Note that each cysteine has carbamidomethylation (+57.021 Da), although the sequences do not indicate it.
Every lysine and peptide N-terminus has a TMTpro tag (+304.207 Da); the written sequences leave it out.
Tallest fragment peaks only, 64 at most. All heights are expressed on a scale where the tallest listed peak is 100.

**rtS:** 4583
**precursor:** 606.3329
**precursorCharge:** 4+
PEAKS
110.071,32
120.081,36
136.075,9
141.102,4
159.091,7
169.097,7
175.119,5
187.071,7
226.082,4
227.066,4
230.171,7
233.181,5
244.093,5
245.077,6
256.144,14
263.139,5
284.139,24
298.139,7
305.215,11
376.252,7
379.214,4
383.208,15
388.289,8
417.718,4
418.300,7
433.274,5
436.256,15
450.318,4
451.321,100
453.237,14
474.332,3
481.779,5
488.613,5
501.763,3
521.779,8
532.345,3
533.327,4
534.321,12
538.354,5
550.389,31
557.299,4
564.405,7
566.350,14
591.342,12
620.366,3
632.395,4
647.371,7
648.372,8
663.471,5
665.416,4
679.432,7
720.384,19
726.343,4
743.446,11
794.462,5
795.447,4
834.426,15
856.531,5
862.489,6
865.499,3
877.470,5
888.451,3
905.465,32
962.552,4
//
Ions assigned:
451.32,y1
905.47,b7
550.39,y2
720.38,b5
383.21,int. PWV
834.43,b6
591.34,b4
534.32,b3
305.22,cleaved tag
159.09,imm W
376.25,b1
663.47,y3
433.27,b2
877.47,a7
726.34,int. PWVVED
Peptide call: AGTGENAPWVVEDELVK (99%)
Formula: C96[13C]14H174N22[15N]4O34; Monoisotopic mass: 2421.3037 Da; Precursor error: -0.5 ppm; Bond coverage: 10 of 16; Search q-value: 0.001; Neutral mass: 2421.302 Da; Stretches of unproven order: P8-E14

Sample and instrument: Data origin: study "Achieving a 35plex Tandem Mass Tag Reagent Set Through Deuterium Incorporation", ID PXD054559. The analysed material came from Homo sapiens. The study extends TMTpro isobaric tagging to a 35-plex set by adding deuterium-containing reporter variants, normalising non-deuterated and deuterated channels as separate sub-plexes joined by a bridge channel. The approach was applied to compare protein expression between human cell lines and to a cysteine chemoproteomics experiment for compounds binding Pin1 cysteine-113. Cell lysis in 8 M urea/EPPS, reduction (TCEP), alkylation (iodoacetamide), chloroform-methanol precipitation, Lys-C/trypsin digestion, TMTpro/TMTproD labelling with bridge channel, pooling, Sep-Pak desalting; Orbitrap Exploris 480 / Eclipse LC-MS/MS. Sample details: material: cells. Proteins were digested with trypsin. The technique used to fragment the peptides was HCD.